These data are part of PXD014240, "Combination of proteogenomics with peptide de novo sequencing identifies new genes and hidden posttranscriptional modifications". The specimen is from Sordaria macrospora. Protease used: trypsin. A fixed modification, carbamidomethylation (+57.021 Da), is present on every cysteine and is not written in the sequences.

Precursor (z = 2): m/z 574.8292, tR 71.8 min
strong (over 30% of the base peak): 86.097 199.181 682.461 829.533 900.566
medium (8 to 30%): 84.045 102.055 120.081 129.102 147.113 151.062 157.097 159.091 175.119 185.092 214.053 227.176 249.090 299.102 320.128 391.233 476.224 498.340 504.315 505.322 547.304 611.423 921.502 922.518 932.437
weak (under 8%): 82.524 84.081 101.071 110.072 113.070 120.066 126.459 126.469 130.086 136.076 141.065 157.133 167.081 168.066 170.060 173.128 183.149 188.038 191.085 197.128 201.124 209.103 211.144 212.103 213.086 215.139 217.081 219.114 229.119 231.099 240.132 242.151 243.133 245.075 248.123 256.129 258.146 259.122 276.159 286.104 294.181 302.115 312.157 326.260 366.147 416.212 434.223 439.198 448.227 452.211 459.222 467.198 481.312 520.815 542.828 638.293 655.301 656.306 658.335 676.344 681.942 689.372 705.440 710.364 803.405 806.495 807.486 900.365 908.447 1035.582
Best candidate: TM[Oxidation]AFALPLLR - almost certain, 99%
Calculated mass: 1147.6424 Da; Precursor error: +1.3 ppm; Explained intensity: 51%; Backbone bonds with an ion: 6 of 9; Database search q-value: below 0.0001; Protein match: RNA helicase (SMACR_04353, A0A8S9A488); Residues: 606-615; Protein's organism: Sordaria macrospora; Measured neutral mass: 1147.644 Da
Peaks accounted for: 175.119 y1, 498.340 y4, 611.423 y5, 682.461 y6, 829.533 y7, 900.566 y8, 249.090 b2, 320.128 b3, 467.198 b4, 481.312 y4-NH3, 185.092 b2-CH4SO, 256.129 b3-CH4SO, 302.115 b3-H2O, 439.198 a4, 542.828 parent-CH4SO++, 183.149 internal LP-CO, 199.181 internal LL-CO, 211.144 internal LP, 219.114 internal AF, 227.176 internal LL, 366.147 internal M[Oxidation]AF, 86.097 Imm-L/I, 120.081 Imm-F